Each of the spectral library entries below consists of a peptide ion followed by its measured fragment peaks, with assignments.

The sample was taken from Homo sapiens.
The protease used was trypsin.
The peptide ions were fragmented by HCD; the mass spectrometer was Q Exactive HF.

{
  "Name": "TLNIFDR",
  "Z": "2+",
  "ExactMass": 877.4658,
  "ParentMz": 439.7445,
  "mz_array": [69.0712, 70.0660, 72.0816, 74.0609, 84.0455, 84.0815, 86.0973, 87.0561, 88.0402, 101.0715, 102.0555, 104.0537, 110.0720, 115.0872, 120.0815, 129.0675, 129.1026, 130.0652, 130.0869, 133.0434, 136.0765, 143.1183, 145.0974, 147.1139, 157.1344, 158.0930, 169.1345, 173.0926, 173.1291, 175.1199, 183.1142, 183.1500, 185.1288, 185.1660, 187.1114, 187.1447, 197.1287, 199.1817, 200.1394, 201.1237, 202.0822, 211.1451, 213.1607, 215.1408, 227.1730, 228.1339, 251.1499, 262.1509, 288.2049, 290.1505, 322.1872, 362.7260, 423.2327, 437.2164, 453.2236, 474.3017, 550.3078, 566.3103, 587.3909, 647.3173, 664.3447, 693.3751, 695.3577, 766.3942],
  "intensity_array": [2, 28, 27, 8, 6, 12, 100, 6, 3, 9, 4, 2, 13, 2, 23, 2, 12, 2, 5, 2, 15, 7, 5, 8, 10, 3, 4, 3, 2, 23, 2, 4, 7, 2, 2, 50, 5, 4, 4, 4, 2, 2, 2, 10, 5, 3, 2, 4, 4, 3, 2, 4, 2, 7, 3, 3, 6, 5, 4, 4, 19, 2, 8, 8],
  "ann": ["", "", "", "a1+", "", "", "Imm-L/I", "Imm-N", "Imm-D", "", "", "", "", "", "Imm-F", "", "", "", "", "", "", "", "", "", "", "y1-NH3+", "", "", "", "y1+", "", "", "", "", "", "a2+", "b2-H2O+", "", "int(LN-CO)", "", "", "", "", "b2+", "", "int(LN)", "", "", "", "y2+", "", "", "", "y3+", "", "", "y4+", "", "", "y5-NH3+", "y5+", "", "", ""]
}
Probability correct: 99%

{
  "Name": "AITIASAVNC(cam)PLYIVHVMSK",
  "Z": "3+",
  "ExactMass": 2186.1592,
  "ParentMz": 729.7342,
  "mz_array": [157.1344, 169.1337, 171.1135, 175.1189, 183.1498, 185.1290, 187.1450, 197.1292, 201.1234, 206.0999, 212.1045, 215.1407, 219.1776, 230.1145, 234.1426, 251.1206, 268.1675, 275.0798, 279.1176, 286.1789, 329.1881, 357.2131, 365.1882, 381.2489, 386.2117, 464.2567, 601.3157, 673.8439, 700.3898, 701.3783, 711.8609, 712.3427, 723.4034, 731.3901, 735.3681, 764.3770, 805.3719, 813.4517, 814.4368, 822.4906, 823.4603, 859.4411, 860.4260, 867.4264, 869.4538, 894.9501, 899.4188, 956.5197, 976.5402, 977.5138, 982.4973, 1013.4979, 1089.5767, 1096.5356, 1186.6750, 1187.6539, 1188.6415, 1189.6182, 1346.7036, 1347.6746, 1422.6741, 1460.7869, 1461.6097, 1462.6348],
  "intensity_array": [81, 11, 16, 12, 12, 58, 63, 14, 12, 12, 24, 40, 20, 18, 13, 39, 58, 15, 21, 52, 12, 13, 23, 14, 15, 13, 45, 14, 30, 15, 13, 21, 17, 21, 14, 13, 13, 30, 13, 22, 12, 12, 12, 12, 11, 13, 12, 15, 29, 16, 11, 12, 11, 11, 100, 60, 33, 14, 21, 15, 16, 32, 26, 11],
  "ann": ["a2+", "", "int(AV)", "", "", "b2+", "int(IT-CO)", "int(IT-H2O)", "", "", "int(ASA-H2O)", "int(IT)", "", "int(ASA)", "y2+", "", "b3-H2O+", "int(NC(cam))", "", "b3+", "", "", "y3+", "b4-H2O+", "", "y4+", "y5+", "y11++", "y6+", "", "", "", "", "", "", "", "", "y7+", "", "", "b9-H2O+", "y15++", "", "", "", "y16++", "", "", "y8+", "b18++", "", "", "", "", "y10+", "", "", "", "y11+", "", "", "", "", ""]
}
Probability correct: 99%